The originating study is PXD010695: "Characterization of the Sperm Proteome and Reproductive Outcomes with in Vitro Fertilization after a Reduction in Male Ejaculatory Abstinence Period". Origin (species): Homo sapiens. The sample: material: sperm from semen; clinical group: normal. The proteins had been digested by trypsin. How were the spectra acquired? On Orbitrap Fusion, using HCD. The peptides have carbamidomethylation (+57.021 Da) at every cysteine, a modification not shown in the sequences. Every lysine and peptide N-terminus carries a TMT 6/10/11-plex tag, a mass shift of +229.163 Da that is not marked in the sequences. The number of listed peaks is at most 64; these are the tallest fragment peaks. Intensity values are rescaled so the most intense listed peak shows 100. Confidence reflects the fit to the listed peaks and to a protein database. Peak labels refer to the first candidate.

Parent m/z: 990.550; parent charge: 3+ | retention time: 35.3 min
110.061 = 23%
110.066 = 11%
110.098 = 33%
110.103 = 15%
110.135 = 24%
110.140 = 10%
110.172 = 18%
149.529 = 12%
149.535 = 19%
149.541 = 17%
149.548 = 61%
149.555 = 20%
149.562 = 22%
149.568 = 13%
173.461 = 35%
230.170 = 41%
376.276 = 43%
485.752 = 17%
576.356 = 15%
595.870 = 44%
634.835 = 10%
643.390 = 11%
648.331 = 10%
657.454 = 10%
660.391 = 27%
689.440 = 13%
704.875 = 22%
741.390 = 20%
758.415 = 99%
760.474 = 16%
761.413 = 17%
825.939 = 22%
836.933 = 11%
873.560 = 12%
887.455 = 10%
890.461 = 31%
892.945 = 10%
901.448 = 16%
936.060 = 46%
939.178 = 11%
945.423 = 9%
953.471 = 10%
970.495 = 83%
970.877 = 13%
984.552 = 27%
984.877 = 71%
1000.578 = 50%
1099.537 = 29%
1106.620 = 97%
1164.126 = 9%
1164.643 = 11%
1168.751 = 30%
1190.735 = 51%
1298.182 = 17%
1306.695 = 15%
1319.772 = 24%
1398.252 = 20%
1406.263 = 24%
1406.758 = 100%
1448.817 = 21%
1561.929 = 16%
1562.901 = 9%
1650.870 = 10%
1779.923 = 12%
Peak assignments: no assignments
What it could be: unidentified